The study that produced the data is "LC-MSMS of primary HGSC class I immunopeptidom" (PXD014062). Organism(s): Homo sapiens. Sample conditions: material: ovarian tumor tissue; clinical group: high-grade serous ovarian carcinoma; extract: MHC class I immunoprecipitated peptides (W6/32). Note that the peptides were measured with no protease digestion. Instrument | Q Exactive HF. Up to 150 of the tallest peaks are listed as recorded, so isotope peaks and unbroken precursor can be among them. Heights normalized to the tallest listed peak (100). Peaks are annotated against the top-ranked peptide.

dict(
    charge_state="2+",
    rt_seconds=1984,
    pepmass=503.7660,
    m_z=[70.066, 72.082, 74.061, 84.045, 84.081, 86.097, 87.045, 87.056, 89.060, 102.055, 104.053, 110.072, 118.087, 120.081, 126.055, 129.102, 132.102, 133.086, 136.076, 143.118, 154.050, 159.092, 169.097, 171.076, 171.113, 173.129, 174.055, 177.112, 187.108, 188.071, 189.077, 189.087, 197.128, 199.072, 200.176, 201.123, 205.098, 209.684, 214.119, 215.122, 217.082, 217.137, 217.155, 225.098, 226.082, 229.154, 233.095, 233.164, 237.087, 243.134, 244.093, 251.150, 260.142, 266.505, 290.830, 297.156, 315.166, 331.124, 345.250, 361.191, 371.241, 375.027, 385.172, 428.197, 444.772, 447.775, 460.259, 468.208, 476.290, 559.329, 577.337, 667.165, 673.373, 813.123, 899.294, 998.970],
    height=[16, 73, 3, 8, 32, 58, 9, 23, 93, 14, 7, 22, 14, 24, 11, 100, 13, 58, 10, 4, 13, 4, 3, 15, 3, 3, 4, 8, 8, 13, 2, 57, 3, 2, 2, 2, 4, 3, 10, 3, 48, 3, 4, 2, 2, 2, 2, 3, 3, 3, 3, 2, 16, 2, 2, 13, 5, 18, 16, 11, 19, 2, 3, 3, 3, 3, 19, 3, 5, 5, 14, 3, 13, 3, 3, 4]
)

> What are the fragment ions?
118.087 is y1 +V, 217.155 is y2 +V, 345.250 is y3 +K, 476.290 is y4 +M, 577.337 is y5 +T, 217.082 is b2 +SE, 331.124 is b3 +N, 559.329 is y5-H2O, 199.072 is b2-H2O, 189.087 is a2, 297.156 is internal-NVT-H2O, 315.166 is internal-NVT, 361.191 is internal-TMK, 460.259 is internal-VTMK, 72.082 is immonium V, 74.061 is immonium T, 84.045 is immonium E-H2O, 84.081 is immonium K-NH3, 87.056 is immonium N, 102.055 is immonium E, 104.053 is immonium M

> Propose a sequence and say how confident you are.
1. SENVTMKVV, 0.99

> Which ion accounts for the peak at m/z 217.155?
That peak, m/z 217.155, is y2: the last 2 residues (VV), charge 1+.

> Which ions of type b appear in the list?
b2 and b3.

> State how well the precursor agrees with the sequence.
The m/z should be 503.7655 in theory, so the error is +1.0 ppm.